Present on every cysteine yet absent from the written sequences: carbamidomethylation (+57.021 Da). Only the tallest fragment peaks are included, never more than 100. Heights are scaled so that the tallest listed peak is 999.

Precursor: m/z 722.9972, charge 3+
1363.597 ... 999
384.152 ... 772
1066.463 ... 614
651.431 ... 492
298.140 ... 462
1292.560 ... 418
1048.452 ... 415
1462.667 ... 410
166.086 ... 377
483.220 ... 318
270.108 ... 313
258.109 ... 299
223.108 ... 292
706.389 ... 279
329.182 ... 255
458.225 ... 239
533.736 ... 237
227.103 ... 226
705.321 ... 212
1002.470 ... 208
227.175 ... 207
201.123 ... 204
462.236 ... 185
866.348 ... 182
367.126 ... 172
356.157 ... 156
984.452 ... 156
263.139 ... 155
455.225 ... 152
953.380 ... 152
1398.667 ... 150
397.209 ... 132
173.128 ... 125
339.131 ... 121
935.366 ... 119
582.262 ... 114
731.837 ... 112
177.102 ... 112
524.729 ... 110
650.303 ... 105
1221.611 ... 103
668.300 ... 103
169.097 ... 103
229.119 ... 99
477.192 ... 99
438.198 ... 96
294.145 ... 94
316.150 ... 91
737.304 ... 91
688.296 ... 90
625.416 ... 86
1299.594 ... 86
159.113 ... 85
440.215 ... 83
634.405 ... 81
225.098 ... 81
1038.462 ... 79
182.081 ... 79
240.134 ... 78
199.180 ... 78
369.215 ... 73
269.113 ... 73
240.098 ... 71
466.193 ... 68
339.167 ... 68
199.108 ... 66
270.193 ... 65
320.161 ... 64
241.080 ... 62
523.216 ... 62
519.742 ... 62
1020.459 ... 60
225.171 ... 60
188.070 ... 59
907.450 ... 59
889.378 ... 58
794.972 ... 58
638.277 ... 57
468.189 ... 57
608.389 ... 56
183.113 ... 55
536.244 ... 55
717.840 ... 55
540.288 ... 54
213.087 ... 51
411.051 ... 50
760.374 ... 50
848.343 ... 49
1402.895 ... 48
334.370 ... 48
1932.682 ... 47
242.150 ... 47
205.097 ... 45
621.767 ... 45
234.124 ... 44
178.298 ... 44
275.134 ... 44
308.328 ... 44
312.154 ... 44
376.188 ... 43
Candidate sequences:
1. SVEM[Oxidation]HHESLPEAVPGDNVGF, high
Chemical formula: C93H139N25O33S
Precursor mass error: +0.5 ppm
Matched intensity: 55%
Backbone bonds with an ion: 11 of 19
Protein: Elongation factor 1-alpha (eef-1A.1, P53013)
Neutral mass: 2165.970 Da
Order taken from the database: S1-E3, M4-H6, P14-V18
Interpreted peaks: 166.086 y1+ +F, 223.108 y2+ +G, 705.321 y7+, 316.150 b3+ +SVE, 737.304 b6+ +M[Oxidation]HH, 866.348 b7+ +E, 953.380 b8+ +S, 477.192 b8++, 1066.463 b9+ +L, 533.736 b9++, 582.262 b10++ +P, 1292.560 b11+ +E, 1363.597 b12+ +A, 1462.667 b13+ +V, 731.837 b13++, 205.097 y2-H2O+, 688.296 y7-NH3+, 169.097 b2-H2O+, 298.140 b3-H2O+, 536.244 b5-CH4SO+, 848.343 b7-H2O+, 889.378 b8-CH4SO+, 935.366 b8-H2O+, 468.189 b8-H2O++, 1002.470 b9-CH4SO+, 1048.452 b9-H2O+, 524.729 b9-H2O++, 1299.594 b12-CH4SO+, 1398.667 b13-CH4SO+, 159.113 a2+, 1038.462 a9+, 270.108 int. PGD, 384.152 int. PGDN, 397.209 int. PEAV, 483.220 int. PGDNV

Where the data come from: Sampled organism(s): Caenorhabditis elegans. Conditions of this sample: strain: syp-4::ha(ie29); gfp::cosa-1(meIs8); genotype: HA-tagged SYP-4, GFP-tagged COSA-1; material: meiotic nuclei from germline; time: young adult (48 hours after L1); medium: peptone-enriched nematode growth medium with E. coli OP50; treatment: bait: anti-HA antibody (SYP-4::HA); extract: anti-HA immunoprecipitation, in-gel digestion. Digestion was done with chymotrypsin.